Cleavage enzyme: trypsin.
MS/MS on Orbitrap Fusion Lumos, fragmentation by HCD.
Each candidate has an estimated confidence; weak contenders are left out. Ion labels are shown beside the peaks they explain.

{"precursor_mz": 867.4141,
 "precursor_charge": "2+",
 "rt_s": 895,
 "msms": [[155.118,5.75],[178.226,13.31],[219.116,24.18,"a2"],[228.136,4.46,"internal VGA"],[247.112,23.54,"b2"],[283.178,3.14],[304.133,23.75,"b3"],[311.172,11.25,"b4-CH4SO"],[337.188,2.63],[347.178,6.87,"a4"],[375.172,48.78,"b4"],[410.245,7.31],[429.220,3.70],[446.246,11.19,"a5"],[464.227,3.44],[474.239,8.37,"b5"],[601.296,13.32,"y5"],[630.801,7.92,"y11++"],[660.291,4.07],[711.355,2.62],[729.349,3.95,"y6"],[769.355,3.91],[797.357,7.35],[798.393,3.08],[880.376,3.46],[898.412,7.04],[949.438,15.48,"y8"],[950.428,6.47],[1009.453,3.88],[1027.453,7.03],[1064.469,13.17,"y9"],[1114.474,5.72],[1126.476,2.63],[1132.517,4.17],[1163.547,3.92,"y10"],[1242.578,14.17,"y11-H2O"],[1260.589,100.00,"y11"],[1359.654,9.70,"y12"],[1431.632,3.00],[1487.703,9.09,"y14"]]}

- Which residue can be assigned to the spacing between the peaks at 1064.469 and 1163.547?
  Here the gap is 99.078, a match for valine (V) with its residue mass of 99.068.

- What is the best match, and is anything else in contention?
  M[+15.9949]VGAVPVDGYQHTESK
Certainty: 99%
Also possible: none close

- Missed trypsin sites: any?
  None present.

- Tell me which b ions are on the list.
  b2, b3, b4 and b5.

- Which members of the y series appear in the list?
  y5, y6, y8, y9, y10, y11, y12 and y14.